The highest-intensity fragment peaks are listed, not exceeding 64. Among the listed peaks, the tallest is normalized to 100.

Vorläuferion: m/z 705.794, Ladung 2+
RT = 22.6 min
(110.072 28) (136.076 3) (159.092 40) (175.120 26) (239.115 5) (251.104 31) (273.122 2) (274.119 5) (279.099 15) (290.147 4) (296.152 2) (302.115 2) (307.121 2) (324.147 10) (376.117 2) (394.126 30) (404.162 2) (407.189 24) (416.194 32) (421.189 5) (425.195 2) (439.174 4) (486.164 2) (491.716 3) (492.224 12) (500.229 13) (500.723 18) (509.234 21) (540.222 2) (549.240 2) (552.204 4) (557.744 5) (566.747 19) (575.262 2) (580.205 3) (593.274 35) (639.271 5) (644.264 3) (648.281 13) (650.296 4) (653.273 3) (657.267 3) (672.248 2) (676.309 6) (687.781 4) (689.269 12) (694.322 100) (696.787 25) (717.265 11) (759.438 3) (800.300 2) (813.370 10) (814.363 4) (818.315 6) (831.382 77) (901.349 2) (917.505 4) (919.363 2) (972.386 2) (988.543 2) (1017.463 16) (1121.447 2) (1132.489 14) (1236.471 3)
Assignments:
m/z 110.072: immonium H
m/z 136.076: immonium Y
m/z 159.092: immonium W
m/z 175.120: y(1)
m/z 239.115: internal HT
m/z 251.104: a(2)
m/z 273.122: y(2)-NH3
m/z 274.119: internal DW-CO
m/z 279.099: b(2)
m/z 290.147: y(2)
m/z 296.152: internal WH-CO
m/z 302.115: internal DW
m/z 324.147: internal WH
m/z 376.117: b(3)-H2O
m/z 394.126: b(3)
m/z 404.162: y(3)-NH3
m/z 407.189: y(7)-H2O++
m/z 416.194: y(7)++
m/z 421.189: y(3)
m/z 425.195: internal WHT
m/z 439.174: internal DWH
m/z 492.224: y(4)
m/z 500.229: y(8)-H2O++
m/z 500.723: y(8)-NH3++
m/z 509.234: y(8)++
m/z 540.222: internal DWHT
m/z 557.744: y(9)-H2O++
m/z 566.747: y(9)++
m/z 575.262: y(5)-H2O
m/z 580.205: b(4)
m/z 593.274: y(5)
m/z 639.271: y(10)-H2O++
m/z 648.281: y(10)++
m/z 676.309: y(6)-H2O
m/z 689.269: a(5)
m/z 694.322: y(6)
m/z 696.787: precursor-H2O++
m/z 717.265: b(5)
m/z 800.300: b(6)-H2O
m/z 813.370: y(7)-H2O
m/z 814.363: y(7)-NH3
m/z 818.315: b(6)
m/z 831.382: y(7)
m/z 901.349: b(7)-H2O
m/z 919.363: b(7)
m/z 972.386: b(8)-H2O
m/z 1017.463: y(8)
m/z 1121.447: b(9)
m/z 1132.489: y(9)
m/z 1236.471: b(10)
Hits:
1) DYDWHTTAMDR (0.99)
PTMs: none; Chemical formula: C60H83N17O21S; Calculated monoisotopic mass: 1409.5670 Da; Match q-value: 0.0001; Observed mass: 1409.573 Da; Order not shown by the fragments: none

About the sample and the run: Derived from Desulfofundulus sp. TPOSR. Sample details: strain: TPOSR (DSM 110707); genome: GCF_011393055.1; material: cells; treatment: lactate (20 mM) as electron donor; time: mid-exponential phase. Digestion protease: trypsin. Instrument: Orbitrap Exploris 480, HCD.